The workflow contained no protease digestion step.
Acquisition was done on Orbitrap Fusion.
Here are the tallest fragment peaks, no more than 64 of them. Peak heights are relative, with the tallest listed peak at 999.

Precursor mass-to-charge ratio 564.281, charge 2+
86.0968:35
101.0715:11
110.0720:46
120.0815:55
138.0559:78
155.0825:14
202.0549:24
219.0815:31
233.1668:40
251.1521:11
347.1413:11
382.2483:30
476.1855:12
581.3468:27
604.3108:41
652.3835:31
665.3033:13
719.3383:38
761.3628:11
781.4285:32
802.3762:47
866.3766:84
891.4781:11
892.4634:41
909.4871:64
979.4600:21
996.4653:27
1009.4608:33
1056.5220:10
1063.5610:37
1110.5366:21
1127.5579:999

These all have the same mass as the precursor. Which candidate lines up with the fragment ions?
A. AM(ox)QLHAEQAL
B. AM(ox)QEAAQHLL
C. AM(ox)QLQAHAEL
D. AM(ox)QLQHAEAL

AM(ox)QEAAQHLL, listed as B. Ion types: b and y; matched: 6 for A, 10 for B, 6 for C and 6 for D.

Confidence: 0.99
Interpreted peaks:
mz,ion
86.0968,imm L/I
101.0715,imm Q
110.0720,imm H
155.0825,b2-CH4SO
219.0815,b2
347.1413,b3
382.2483,y3
476.1855,b4
581.3468,y5
652.3835,y6
781.4285,y7
891.4781,y8-H2O
892.4634,y8-NH3
909.4871,y8
996.4653,b9
1056.5220,y9
1127.5579,precursor